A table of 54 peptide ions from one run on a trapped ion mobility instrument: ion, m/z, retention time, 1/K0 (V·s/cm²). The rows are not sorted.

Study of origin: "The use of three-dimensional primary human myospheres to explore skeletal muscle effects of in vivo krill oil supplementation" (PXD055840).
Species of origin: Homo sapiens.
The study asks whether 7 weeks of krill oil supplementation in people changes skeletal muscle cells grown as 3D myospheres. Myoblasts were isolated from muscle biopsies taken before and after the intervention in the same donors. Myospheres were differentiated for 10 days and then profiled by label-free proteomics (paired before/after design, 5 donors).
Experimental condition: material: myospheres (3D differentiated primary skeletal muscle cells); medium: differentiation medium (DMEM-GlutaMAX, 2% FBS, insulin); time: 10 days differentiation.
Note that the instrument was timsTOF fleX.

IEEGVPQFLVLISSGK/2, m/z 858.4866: 41.9 min, 1/K0 1.082
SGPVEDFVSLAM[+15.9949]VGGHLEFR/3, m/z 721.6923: 39.4 min, 1/K0 0.996
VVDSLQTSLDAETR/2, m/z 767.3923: 23.5 min, 1/K0 0.990
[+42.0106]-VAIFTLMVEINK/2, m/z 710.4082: 36.4 min, 1/K0 0.997
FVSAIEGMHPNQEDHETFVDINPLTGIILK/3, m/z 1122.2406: 38.7 min, 1/K0 1.096
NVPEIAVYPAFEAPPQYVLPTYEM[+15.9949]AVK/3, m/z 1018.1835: 40.6 min, 1/K0 1.037
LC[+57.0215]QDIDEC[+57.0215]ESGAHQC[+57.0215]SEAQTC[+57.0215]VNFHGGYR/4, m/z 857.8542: 19.3 min, 1/K0 1.000
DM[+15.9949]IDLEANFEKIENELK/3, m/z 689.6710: 39.0 min, 1/K0 0.904
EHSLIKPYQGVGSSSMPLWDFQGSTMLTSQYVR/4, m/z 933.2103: 36.3 min, 1/K0 0.968
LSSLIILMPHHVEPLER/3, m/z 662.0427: 31.9 min, 1/K0 0.948
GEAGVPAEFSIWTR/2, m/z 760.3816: 34.7 min, 1/K0 0.960
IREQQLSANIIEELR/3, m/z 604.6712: 31.2 min, 1/K0 0.858
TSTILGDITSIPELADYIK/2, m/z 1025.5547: 42.0 min, 1/K0 1.192
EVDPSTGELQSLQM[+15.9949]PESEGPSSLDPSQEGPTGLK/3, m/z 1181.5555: 30.7 min, 1/K0 1.091
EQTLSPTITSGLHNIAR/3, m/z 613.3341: 26.0 min, 1/K0 0.925
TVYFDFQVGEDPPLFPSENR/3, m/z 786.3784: 39.6 min, 1/K0 0.895
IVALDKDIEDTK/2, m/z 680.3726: 21.2 min, 1/K0 0.954
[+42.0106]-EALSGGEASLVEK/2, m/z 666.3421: 23.4 min, 1/K0 0.923
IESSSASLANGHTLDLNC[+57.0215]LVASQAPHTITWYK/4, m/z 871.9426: 34.0 min, 1/K0 1.042
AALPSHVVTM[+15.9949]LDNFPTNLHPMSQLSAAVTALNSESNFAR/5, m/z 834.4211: 39.9 min, 1/K0 1.016
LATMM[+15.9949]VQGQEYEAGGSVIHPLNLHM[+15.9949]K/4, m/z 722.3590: 25.6 min, 1/K0 0.905
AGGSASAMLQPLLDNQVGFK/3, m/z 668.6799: 36.6 min, 1/K0 0.880
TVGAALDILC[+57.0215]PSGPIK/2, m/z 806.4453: 34.3 min, 1/K0 1.042
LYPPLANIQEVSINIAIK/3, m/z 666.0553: 41.2 min, 1/K0 0.905
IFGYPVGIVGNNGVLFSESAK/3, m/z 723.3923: 39.0 min, 1/K0 0.926
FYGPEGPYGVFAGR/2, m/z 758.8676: 31.9 min, 1/K0 0.994
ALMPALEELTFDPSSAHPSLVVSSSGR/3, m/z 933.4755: 38.2 min, 1/K0 1.002
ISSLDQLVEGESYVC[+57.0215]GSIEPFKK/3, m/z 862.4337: 35.9 min, 1/K0 1.044
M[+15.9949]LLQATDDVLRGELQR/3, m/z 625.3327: 29.9 min, 1/K0 0.884
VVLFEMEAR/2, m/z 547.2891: 30.5 min, 1/K0 0.869
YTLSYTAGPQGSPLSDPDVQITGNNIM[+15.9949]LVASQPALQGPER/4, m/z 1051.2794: 37.0 min, 1/K0 1.128
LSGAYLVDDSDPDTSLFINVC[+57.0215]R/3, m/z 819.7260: 37.1 min, 1/K0 1.023
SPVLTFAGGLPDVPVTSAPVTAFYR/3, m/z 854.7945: 41.7 min, 1/K0 1.098
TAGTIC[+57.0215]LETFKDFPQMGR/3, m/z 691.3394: 33.0 min, 1/K0 0.898
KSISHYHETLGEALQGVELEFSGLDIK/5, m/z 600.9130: 37.6 min, 1/K0 0.885
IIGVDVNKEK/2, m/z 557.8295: 17.1 min, 1/K0 0.876
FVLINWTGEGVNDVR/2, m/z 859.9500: 36.4 min, 1/K0 1.029
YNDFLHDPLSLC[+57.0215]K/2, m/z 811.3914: 31.3 min, 1/K0 1.045
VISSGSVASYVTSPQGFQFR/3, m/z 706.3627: 33.4 min, 1/K0 0.889
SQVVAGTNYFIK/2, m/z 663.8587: 25.8 min, 1/K0 0.928
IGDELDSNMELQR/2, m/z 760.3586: 23.6 min, 1/K0 0.952
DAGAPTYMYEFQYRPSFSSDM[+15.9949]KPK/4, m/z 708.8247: 29.2 min, 1/K0 0.914
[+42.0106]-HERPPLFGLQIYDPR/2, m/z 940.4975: 31.6 min, 1/K0 1.124
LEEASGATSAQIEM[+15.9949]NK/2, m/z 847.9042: 24.7 min, 1/K0 1.006
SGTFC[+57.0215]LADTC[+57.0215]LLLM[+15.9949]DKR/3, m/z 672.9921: 33.0 min, 1/K0 0.925
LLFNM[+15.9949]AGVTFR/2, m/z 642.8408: 32.6 min, 1/K0 0.921
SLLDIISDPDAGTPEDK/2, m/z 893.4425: 35.8 min, 1/K0 1.080
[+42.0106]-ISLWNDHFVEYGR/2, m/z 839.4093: 23.3 min, 1/K0 1.040
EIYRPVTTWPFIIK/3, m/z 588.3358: 36.3 min, 1/K0 0.886
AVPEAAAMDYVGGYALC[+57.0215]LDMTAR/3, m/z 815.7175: 40.0 min, 1/K0 1.031
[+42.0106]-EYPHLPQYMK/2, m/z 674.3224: 22.8 min, 1/K0 0.938
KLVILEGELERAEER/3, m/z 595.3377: 25.5 min, 1/K0 0.857
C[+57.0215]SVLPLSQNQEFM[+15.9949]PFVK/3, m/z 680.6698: 34.6 min, 1/K0 0.861
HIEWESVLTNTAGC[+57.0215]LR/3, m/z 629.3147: 33.2 min, 1/K0 0.877